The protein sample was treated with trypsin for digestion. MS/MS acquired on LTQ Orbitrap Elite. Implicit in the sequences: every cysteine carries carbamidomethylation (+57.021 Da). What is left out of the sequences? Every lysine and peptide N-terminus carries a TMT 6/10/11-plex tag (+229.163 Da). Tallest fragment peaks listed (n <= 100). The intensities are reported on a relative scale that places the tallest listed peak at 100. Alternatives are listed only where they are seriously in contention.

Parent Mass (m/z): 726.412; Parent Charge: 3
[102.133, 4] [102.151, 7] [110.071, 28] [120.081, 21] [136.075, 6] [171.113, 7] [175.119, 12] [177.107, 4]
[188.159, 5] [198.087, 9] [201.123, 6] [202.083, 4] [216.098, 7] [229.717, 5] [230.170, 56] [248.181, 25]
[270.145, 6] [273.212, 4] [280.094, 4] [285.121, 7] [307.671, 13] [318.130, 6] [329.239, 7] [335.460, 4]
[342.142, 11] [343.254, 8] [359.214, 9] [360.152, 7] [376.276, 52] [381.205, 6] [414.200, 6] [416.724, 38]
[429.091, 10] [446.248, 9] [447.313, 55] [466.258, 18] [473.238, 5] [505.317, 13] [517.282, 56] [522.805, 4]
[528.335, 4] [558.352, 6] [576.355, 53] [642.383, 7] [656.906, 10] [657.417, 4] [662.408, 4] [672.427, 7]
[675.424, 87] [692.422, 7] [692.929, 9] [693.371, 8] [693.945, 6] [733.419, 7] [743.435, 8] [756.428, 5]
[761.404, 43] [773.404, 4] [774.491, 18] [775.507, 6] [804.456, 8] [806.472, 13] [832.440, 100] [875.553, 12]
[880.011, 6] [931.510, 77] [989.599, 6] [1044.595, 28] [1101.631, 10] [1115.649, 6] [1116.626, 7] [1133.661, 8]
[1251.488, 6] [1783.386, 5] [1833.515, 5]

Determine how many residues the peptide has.
The peptide is 17 residues long.

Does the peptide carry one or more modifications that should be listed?
None to report.

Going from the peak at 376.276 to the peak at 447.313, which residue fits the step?
The gap comes to 71.037. The residue that fits is alanine (A), residue mass 71.037.

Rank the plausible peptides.
ESAPFAVIGSNTVVEAK
Estimated confidence: firm, 99%
Next best: none found

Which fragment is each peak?
Imm-F at 120.081, int(AV) at 171.113, int(NT-H2O) at 198.087, int(TV) at 201.123, int(SN) at 202.083, int(NT) at 216.098, whole tag at 230.170, b1 at 359.214, int(GSNT) at 360.152, y1 at 376.276, b2 at 446.248, y2 at 447.313, b3 at 517.282, y3-H2O at 558.352, y3 at 576.355, y4-H2O at 657.417, y4 at 675.424, b5 at 761.404, y5 at 774.491, b6 at 832.440, b7 at 931.510, b8 at 1044.595

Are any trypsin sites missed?
Zero missed sites.

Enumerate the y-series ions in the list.
y1, y2, y3, y4 and y5.

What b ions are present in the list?
b1, b2, b3, b5, b6, b7 and b8.